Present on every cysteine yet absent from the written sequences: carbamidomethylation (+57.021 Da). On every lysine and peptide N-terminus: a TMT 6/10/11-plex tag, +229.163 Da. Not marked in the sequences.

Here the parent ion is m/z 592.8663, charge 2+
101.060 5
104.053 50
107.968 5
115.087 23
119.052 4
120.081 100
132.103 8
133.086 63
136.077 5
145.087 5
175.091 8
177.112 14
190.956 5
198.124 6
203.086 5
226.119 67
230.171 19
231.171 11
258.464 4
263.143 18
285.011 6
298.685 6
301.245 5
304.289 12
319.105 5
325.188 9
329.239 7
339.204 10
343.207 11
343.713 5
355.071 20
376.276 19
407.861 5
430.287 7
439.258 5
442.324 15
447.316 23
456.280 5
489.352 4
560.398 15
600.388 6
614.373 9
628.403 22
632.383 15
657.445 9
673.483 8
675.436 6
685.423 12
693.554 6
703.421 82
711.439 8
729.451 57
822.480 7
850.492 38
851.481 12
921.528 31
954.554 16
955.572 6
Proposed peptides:
#1 VLWTPQVL, 0.99
Calculated monoisotopic mass: 1183.7168 Da | Precursor error: +1.1 ppm | Explained intensity: 18% | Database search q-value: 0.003 | Source protein: Galactose mutarotase (Galm, Q66HG4) | Location: 116-123 | Taxon: Rattus norvegicus | Observed mass: 1183.718 Da | Termini: one end was not made by the enzyme | Residues whose order the peaks leave open: P5-Q6
Matched peaks: 132.103 [y(1)]; 231.171 [y(2)]; 456.280 [y(4)]; 329.239 [b(1)]; 442.324 [b(2)]; 628.403 [b(3)]; 729.451 [b(4)]; 954.554 [b(6)]; 439.258 [y(4)-NH3]; 711.439 [b(4)-H2O]; 301.245 [a(1)]; 230.171 [tag ion]

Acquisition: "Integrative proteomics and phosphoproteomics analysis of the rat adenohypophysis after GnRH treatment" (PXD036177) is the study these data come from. This sample is of Rattus norvegicus origin. Conditions of this sample: material: adenohypophysis; multiplexed conditions: negative control and GnRH (gonadorelin) treated. Digestion was done with trypsin. Fragmentation was carried out by HCD, with Q Exactive HF as the instrument.